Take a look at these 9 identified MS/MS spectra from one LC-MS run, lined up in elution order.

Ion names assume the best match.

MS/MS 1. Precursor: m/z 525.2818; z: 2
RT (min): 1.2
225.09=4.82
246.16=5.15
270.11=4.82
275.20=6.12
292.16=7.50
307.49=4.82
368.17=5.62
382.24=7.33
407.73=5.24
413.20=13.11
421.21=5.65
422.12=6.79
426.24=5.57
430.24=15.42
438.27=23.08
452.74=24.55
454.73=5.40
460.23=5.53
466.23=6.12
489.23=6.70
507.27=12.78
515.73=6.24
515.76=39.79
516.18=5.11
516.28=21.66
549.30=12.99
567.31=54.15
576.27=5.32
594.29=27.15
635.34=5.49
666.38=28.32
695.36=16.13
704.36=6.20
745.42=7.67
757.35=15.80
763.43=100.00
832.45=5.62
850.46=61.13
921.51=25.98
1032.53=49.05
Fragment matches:
y2	275.20
y3	438.27
y4	567.31
y5	666.38
y6	763.43
y7	850.46
y8	921.51
y4-H2O	549.30
y6-H2O	745.42
y7-H2O	832.45
y8-NH3^2	452.74
b3-NH3	270.11
b5-NH3	466.23
b6-H2O	594.29
b7-H2O	757.35
parent-H2O^2	516.28
int. YK	292.16
int. SPVE	413.20
int. EYK	421.21
Ranking:
1. QASPVEYKK (very strong, 99%)
Explained intensity: 67%; Bond coverage: 7 of 8; Protein: Calnexin (CANX, A7Z066)

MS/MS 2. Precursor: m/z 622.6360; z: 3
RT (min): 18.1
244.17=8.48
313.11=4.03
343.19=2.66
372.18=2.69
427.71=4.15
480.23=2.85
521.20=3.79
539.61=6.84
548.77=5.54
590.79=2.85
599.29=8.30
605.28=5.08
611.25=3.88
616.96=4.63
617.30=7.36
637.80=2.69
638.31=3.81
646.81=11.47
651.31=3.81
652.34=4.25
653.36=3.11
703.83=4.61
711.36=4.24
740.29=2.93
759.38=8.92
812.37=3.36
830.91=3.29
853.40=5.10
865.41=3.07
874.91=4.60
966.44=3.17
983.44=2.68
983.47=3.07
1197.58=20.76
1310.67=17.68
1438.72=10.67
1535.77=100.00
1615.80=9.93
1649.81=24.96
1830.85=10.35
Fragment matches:
y2	244.17
y5	652.34
y7^2	427.71
y8	983.44
y9^2	548.77
y10	1197.58
y10^2	599.29
y11	1310.67
y12	1438.72
y13	1535.77
y14	1649.81
y10-NH3^2	590.79
y12-NH3^2	711.36
y13-H2O^2	759.38
b3-H2O	313.11
b6-H2O	651.31
parent-NH3^3	616.96
parent-NH3^3 13C	617.30
Ranking:
1. ESNPQLTIESDHRDPK (very strong, 99%)
Explained intensity: 70%; Bond coverage: 10 of 15; Protein: NACHT domain-containing protein (A0A3Q1MRD1)

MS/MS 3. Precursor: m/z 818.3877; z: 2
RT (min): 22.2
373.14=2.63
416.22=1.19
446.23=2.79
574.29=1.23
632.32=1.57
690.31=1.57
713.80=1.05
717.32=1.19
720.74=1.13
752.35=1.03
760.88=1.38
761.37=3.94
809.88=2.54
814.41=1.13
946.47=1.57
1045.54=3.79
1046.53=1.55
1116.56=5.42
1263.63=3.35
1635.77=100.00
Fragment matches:
y5	446.23
y7	574.29
y9^2	416.22
y10	946.47
y11	1045.54
y12	1116.56
y13	1263.63
y13^2	632.32
y15^2	760.88
b3	373.14
b6	690.31
y9-NH3	814.41
y15-NH3^2	752.35
parent-NH3^2	809.88
parent	1635.77
Ranking:
1. DQEFAVDTRGAGGQGK (very strong, 99%)
Explained intensity: 94%; Bond coverage: 8 of 15; Protein: Filamin B (FLNB, E1BKX7)

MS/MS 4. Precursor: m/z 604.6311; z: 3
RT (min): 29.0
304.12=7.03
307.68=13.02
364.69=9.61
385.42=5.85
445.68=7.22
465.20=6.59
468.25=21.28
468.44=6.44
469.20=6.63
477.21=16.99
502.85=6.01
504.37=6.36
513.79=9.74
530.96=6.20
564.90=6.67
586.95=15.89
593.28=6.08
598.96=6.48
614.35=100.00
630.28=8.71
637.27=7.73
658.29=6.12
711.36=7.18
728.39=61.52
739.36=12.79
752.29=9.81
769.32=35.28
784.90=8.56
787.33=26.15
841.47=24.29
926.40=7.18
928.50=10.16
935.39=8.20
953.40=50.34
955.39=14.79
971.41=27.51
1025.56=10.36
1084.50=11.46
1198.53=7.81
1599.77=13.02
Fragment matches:
y5	614.35
y5^2	307.68
y6	728.39
y6^2	364.69
y7	841.47
y8	928.50
y9	1025.56
y14^2	784.90
b7	787.33
b9	971.41
b10	1084.50
b11	1198.53
y6-NH3	711.36
b7-H2O	769.32
b9-H2O	953.40
b9-H2O^2	477.21
parent-NH3^3	598.96
Ranking:
1. ENNSRADPSLNPEQLK (strong, 90%)
Explained intensity: 67%; Bond coverage: 6 of 15; Protein: Protein kinase C and casein kinase substrate in neurons 2 (PACSIN2, Q1RMR9)

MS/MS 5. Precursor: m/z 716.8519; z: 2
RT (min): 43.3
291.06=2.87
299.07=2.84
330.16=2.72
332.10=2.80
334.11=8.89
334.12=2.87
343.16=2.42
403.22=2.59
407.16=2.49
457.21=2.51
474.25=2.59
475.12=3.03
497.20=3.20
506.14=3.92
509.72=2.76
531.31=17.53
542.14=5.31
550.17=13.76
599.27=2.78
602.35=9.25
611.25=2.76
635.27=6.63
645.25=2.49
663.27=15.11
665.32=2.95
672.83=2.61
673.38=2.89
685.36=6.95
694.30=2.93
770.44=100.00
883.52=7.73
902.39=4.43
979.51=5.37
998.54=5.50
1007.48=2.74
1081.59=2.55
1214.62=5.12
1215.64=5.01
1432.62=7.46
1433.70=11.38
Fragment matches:
y5	531.31
y6	602.35
y7	673.38
y8	770.44
y9	883.52
y10	998.54
y12	1214.62
b3	334.11
b5	550.17
b6	663.27
b9	902.39
y11-H2O	1081.59
y13-NH3^2	672.83
b6-H2O	645.25
a6	635.27
int. TDL	330.16
int. DTD	332.10
Ranking:
1. AM[+15.9949]DTDLPAAPSLSK (very strong, 99%)
Explained intensity: 70%; Bond coverage: 8 of 13; Protein: Nucleolar protein 1 (NOP2, F1N3G2)

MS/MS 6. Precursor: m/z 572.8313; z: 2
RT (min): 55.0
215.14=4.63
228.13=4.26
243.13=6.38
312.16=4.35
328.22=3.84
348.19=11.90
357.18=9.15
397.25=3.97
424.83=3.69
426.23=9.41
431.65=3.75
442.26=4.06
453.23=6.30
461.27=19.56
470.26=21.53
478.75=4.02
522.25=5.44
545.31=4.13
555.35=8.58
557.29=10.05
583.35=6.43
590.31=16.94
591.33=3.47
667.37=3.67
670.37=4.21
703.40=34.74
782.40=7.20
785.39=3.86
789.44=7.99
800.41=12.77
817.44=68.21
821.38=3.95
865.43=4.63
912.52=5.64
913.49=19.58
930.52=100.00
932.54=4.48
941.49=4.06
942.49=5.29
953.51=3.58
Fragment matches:
y3	348.19
y4	461.27
y5	590.31
y6	703.40
y7	817.44
y8	930.52
b2	215.14
b3	328.22
b4	442.26
b5	555.35
y7-NH3	800.41
y8-H2O	912.52
y8-NH3	913.49
b6-NH3	667.37
int. LN	228.13
int. LE	243.13
int. NLE	357.18
int. LNLE	470.26
Ranking:
1. TILNLEISNK (very strong, 99%)
Explained intensity: 76%; Bond coverage: 6 of 9; Protein: Cell division cycle and apoptosis regulator protein 1 (CCAR1, Q17R04)

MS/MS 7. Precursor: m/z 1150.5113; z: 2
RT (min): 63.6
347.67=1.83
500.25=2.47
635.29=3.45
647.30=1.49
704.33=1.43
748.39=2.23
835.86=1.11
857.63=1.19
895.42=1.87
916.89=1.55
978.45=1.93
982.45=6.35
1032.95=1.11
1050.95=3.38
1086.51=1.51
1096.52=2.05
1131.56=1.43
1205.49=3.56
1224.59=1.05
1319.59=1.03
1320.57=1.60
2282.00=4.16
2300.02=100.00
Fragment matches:
y6	635.29
y7	748.39
y8	895.42
y9	982.45
b6	647.30
b7	704.33
b12	1205.49
b5-H2O	500.25
parent	2300.02
Ranking:
1. SIM[+15.9949]GLEGEDEGAISM[+15.9949]LSDNTAK (strong, 90%)
Explained intensity: 83%; Bond coverage: 7 of 21; Protein: Sec1 family domain-containing protein 1 (SCFD1, A0AAA9RXC4)

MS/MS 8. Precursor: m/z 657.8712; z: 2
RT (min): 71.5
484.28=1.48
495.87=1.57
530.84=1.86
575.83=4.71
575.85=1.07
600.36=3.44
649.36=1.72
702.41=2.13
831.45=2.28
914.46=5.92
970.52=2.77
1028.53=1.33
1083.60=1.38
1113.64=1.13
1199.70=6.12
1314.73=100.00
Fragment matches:
y6	702.41
y7	831.45
y10	1199.70
y10^2	600.36
b4	484.28
b8	914.46
y8-NH3	970.52
y9-NH3	1083.60
parent-NH3^2	649.36
parent	1314.73
Ranking:
1. DVLREATELLR (strong, 90%)
Explained intensity: 92%; Bond coverage: 4 of 10; Protein: Delta-1-pyrroline-5-carboxylate dehydrogenase, mitochondrial (ALDH4A1, A7YWE4)

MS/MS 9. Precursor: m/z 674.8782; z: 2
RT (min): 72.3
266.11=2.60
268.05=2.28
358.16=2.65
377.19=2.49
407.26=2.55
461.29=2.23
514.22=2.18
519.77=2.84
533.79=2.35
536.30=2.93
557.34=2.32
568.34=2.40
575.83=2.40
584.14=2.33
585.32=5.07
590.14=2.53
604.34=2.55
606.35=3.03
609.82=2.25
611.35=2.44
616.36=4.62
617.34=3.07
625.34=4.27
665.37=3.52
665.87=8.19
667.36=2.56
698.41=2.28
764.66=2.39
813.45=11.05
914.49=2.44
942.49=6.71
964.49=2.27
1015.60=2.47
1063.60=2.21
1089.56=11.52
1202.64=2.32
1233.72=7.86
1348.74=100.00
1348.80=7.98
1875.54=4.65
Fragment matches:
y4	536.30
y10	1233.72
b6	698.41
b7	813.45
b8	942.49
b9	1089.56
b10	1202.64
a8	914.49
parent-H2O^2	665.87
parent	1348.74
Ranking:
1. DRLVTLDEFLK (very strong, 99%)
Explained intensity: 63%; Bond coverage: 6 of 10

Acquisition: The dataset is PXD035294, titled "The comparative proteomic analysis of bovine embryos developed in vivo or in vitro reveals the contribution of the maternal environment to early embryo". Sample organism: Bos taurus. Experimental condition: material: pool of 4 embryos; time: blastocyst. The protease here was trypsin. Analysis was carried out on timsTOF.